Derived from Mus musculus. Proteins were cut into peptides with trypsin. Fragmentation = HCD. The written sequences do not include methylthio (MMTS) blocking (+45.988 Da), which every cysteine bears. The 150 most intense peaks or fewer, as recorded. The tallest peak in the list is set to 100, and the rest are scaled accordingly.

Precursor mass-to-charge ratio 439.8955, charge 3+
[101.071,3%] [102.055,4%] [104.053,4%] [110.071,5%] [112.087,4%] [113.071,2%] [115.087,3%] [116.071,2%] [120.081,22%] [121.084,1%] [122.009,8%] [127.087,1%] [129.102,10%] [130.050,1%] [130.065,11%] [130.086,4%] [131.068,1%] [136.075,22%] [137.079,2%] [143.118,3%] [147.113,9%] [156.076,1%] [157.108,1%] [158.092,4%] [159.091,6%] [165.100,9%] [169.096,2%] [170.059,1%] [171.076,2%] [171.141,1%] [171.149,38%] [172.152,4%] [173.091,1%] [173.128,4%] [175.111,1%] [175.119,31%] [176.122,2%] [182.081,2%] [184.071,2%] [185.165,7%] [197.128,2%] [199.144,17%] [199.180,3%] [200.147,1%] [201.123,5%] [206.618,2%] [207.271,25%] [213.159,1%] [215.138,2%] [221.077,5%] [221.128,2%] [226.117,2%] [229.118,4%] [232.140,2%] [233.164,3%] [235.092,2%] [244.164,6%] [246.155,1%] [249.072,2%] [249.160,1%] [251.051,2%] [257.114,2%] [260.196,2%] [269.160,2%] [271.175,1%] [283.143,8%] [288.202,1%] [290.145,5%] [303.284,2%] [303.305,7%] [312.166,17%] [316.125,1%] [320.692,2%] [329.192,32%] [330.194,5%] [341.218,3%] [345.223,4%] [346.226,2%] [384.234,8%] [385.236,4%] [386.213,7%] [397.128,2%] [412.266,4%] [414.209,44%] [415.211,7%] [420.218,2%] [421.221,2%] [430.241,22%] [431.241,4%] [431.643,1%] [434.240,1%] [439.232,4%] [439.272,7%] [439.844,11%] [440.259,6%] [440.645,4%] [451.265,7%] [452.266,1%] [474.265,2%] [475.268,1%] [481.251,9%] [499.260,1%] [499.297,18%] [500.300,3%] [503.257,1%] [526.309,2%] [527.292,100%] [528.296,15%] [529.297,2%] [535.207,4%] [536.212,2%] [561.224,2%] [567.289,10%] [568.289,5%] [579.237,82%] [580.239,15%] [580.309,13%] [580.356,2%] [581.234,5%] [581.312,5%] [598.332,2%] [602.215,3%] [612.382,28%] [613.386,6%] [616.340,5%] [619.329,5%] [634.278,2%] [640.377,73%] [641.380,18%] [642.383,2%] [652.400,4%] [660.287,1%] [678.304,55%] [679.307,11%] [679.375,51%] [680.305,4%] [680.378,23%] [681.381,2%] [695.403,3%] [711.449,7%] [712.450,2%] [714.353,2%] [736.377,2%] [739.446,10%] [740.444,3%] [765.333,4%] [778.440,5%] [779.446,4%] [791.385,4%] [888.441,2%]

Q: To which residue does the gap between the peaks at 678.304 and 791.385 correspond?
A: A gap of 113.081 fits leucine or isoleucine (L/I), residue mass 113.084.

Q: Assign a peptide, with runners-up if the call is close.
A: RGAEIIVCTPGR
Estimated confidence: 99%

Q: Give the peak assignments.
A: y1 175.119; y2 232.140; y3 329.192; y3^2 165.100; y4 430.241; y5 579.237; y6 678.304; y7 791.385; b4 414.209; b5 527.292; b6 640.377; b6^2 320.692; b7 739.446; b8 888.441; y1-H2O 157.108; y1-NH3 158.092; y3-NH3 312.166; y4-H2O^2 206.618; y5-H2O 561.224; a4 386.213; a5 499.297; a6 612.382; a7 711.449; internal IV-CO 185.165; internal IV 213.159; internal VC-CO 221.077; internal VC 249.072; internal CT 251.051; Imm-E 102.055; Imm-R-NH3 112.087; y1 M+1 176.122; y3 M+1 330.194; b4 M+1 415.211; y4 M+1 431.241; a5 M+1 500.300; b5 M+1 528.296; b5 M+2 529.297; y5 M+1 580.239; a6 M+1 613.386; b6 M+1 641.380; b6 M+2 642.383; y6 M+1 679.307; y6 M+2 680.305; a7 M+1 712.450; b7 M+1 740.444

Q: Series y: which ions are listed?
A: y1, y2, y3, y4, y5, y6 and y7.

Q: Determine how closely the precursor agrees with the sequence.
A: Theoretical m/z 439.8970; mass error -3.5 ppm.